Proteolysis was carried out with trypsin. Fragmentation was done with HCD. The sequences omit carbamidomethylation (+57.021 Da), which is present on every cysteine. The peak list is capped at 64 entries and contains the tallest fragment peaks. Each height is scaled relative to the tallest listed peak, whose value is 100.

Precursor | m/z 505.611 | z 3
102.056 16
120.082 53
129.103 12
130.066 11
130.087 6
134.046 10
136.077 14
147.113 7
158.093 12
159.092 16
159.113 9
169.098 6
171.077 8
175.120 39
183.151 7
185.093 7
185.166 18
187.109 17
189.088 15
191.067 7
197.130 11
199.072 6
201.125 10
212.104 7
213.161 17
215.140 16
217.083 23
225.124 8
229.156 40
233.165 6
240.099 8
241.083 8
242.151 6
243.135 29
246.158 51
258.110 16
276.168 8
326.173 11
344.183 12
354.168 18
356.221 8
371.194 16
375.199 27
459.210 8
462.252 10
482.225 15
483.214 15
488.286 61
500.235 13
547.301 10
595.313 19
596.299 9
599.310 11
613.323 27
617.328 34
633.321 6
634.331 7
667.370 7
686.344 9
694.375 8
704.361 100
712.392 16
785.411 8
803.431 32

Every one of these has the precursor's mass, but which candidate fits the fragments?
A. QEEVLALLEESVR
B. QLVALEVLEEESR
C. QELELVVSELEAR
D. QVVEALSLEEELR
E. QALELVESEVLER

Candidate C, QELELVVSELEAR.

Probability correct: 0.99
Assignments: 704.361 = y6 | 488.286 = y4 | 246.158 = y2 | 175.120 = y1 | 617.328 = y5 | 803.431 = y7 | 243.135 = int. EL | 375.199 = y3 | 613.323 = b5 | 217.083 = int. SE | 595.313 = b5-H2O | 185.166 = int. LV-CO | 354.168 = b3-NH3 | 213.161 = int. LV | 187.109 = int. VS | 258.110 = b2 | 712.392 = b6 | 102.056 = immonium E | 215.140 = int. EL-CO | 371.194 = b3 | 482.225 = b4-H2O | 483.214 = b4-NH3 | 189.088 = int. SE-CO | 500.235 = b4 | 158.093 = y1-NH3 | 596.299 = b5-NH3 | 159.113 = int. VS-CO | 686.344 = y6-H2O | 241.083 = b2-NH3 | 356.221 = int. LEL | 459.210 = int. SELE | 240.099 = b2-H2O | 225.124 = int. EL-H2O | 694.375 = b6-H2O | 199.072 = int. SE-H2O | 169.098 = int. VS-H2O